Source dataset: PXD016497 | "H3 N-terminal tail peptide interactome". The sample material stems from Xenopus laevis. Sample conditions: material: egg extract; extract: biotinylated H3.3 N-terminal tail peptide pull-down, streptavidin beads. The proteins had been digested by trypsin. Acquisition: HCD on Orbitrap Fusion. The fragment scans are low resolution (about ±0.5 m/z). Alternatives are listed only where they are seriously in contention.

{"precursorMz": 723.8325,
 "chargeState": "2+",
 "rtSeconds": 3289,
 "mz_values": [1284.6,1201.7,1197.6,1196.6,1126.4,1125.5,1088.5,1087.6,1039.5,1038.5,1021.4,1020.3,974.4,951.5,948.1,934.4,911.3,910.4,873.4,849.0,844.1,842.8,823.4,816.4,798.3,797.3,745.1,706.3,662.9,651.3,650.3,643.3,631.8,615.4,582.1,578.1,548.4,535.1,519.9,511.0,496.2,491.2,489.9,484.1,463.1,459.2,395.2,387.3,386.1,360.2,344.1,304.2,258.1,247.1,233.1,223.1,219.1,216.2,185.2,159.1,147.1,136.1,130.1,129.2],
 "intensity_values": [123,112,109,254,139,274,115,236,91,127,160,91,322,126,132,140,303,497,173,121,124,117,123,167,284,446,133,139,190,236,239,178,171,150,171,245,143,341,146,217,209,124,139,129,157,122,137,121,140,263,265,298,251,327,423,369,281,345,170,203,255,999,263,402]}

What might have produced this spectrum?
* YSASQLFDMQEK [near certain, 99%]

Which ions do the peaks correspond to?
y1-H2O: 129.2
y1: 147.1
a2: 223.1
b2-H2O: 233.1
y2-H2O: 258.1
y8++: 519.9
y4: 535.1
y5 or b6: 650.3
y6: 797.3
y6 isotope: 798.3
y7: 910.4
y7 isotope: 911.3
y8-NH3: 1021.4
y8: 1038.5
y8 isotope: 1039.5
y9: 1125.5
y9 isotope: 1126.4
y10: 1196.6
y10 isotope: 1197.6

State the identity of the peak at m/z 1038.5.
The annotation at m/z 1038.5 is y8, which stands for the last 8 residues (QLFDMQEK), charge 1+.

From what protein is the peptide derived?
Replication timing regulatory factor 1 S homeolog (rif1.S, I6N3H5), residues 2291 to 2302.